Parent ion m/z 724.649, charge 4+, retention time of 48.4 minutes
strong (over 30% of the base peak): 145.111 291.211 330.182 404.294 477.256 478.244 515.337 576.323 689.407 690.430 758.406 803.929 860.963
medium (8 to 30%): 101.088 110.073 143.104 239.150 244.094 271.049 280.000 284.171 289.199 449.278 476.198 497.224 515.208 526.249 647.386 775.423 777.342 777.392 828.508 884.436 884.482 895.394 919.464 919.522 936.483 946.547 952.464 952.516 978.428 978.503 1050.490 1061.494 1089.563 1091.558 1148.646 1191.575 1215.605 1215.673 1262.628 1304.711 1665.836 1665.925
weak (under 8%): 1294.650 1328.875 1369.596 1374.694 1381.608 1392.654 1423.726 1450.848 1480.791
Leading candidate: [iTRAQ4plex]-ANFVLPAMTNVHNALAAAGLQDQIK[iTRAQ4plex] [0.90]
Modified residues: an iTRAQ 4-plex tag on the N-terminus and an iTRAQ 4-plex tag on K25
Theoretical neutral mass: 2894.5680 Da
Matched intensity: 44%
Backbone bonds with an ion: 9 of 24
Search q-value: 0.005
Source protein: glucan endo-1,3-beta-D-glucosidase (COLO4_36470, A0A1R3G8P9)
Residues: 138-162
Protein's organism: Corchorus olitorius
Ion assignments: y1 +K[iTRAQ4plex] (291.211), y2 +I (404.294), y4 +DQ (647.386), b2 +[iTRAQ4plex]-AN (330.182), b3 +F (477.256), b4 +V (576.323), b5 +L (689.407), b9 (1089.563), b13++ (777.392), y3-NH3 (515.337), y5-NH3 (758.406), b14-H2O++ (803.929), b15-NH3++ (860.963), b24-NH3++ (1294.650), immonium H (110.073)

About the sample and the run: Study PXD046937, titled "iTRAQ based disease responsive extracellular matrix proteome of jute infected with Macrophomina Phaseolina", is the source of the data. The material is from Corchorus olitorius. Sample details: run type: fraction series; material: seedling extracellular matrix; extract: CaCl2-extracted cell wall proteins; itraq mix: uninfected control (114), Macrophomina phaseolina infected 24 h (115), 48 h (116), 96 h (117); fraction: SCX fraction 4. The protease here was trypsin. The mass spectrometer used for acquisition was TripleTOF 6600.